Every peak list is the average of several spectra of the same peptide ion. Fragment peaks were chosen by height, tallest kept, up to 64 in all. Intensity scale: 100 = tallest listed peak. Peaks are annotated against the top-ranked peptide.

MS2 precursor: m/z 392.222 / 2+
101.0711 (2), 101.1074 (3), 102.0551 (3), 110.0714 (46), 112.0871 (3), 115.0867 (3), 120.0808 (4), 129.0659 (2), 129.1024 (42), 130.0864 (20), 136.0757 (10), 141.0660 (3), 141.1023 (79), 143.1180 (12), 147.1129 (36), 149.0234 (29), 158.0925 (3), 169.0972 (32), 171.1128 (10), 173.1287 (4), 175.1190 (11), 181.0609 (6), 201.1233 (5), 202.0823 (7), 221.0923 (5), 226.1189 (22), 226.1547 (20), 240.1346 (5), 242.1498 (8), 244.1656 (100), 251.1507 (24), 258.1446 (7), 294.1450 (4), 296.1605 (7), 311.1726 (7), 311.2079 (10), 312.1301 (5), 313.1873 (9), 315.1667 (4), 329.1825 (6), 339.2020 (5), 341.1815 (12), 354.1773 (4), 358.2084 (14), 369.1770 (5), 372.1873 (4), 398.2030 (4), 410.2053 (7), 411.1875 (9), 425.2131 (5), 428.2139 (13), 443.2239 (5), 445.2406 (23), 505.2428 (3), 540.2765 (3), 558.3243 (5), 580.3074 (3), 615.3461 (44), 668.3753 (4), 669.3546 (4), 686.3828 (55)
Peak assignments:
147.1129,y1
244.1656,y2
358.2084,y3
445.2406,y4
558.3243,y5
615.3461,y6
686.3828,y7
169.0972,b2
226.1189,b3
339.2020,b4
540.2765,b6
129.1024,y1-H2O
130.0864,y1-NH3
226.1547,y2-H2O
341.1815,y3-NH3
428.2139,y4-NH3
668.3753,y7-H2O
669.3546,y7-NH3
141.1023,a2
311.2079,a4
101.0711,internal AG-CO
129.0659,internal AG
143.1180,internal GI-CO
171.1128,internal GI
173.1287,internal IS-CO
201.1233,internal IS
202.0823,internal SN
240.1346,internal GIS-H2O
242.1498,internal AGI
258.1446,internal GIS
315.1667,internal ISN
329.1825,internal AGIS
372.1873,internal GISN
101.1074,imm(K)
Likeliest peptide: PAGISNPK
Conf.: near certain, 99%
Molecular formula: C34H58N10O11
Bond coverage: 7 of 7
Species: Escherichia coli

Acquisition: Sample organism: Escherichia coli. Fragmented using HCD.